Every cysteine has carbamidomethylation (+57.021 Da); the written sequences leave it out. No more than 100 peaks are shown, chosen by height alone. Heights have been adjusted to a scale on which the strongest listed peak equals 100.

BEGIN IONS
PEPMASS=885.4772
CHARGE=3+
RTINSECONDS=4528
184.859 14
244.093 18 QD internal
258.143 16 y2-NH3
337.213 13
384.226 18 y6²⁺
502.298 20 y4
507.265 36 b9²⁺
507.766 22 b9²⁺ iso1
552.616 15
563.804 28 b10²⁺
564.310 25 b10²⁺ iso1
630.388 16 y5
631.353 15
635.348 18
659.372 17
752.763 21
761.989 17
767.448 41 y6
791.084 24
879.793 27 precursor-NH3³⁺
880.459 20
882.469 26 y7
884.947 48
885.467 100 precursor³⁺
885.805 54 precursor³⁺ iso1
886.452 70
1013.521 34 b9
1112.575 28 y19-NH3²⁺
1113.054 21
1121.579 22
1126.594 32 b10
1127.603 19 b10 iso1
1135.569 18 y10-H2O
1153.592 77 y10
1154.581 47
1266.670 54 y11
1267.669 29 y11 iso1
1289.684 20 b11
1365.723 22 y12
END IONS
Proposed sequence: TALKQDQLDLYVIGDVDHKQVQK
Confidence in the match: 0.90
Mods: none
Formula: C117H192N32O38
Observed mass: 2653.410 Da

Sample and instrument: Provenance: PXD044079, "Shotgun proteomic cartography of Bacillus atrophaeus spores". This one is from Bacillus atrophaeus ATCC 9372. Sample conditions: strain: ATCC 9372; material: spores; extract: SDS-PAGE single band, trypsin digest. Digestion: trypsin. Instrument: Q Exactive HF.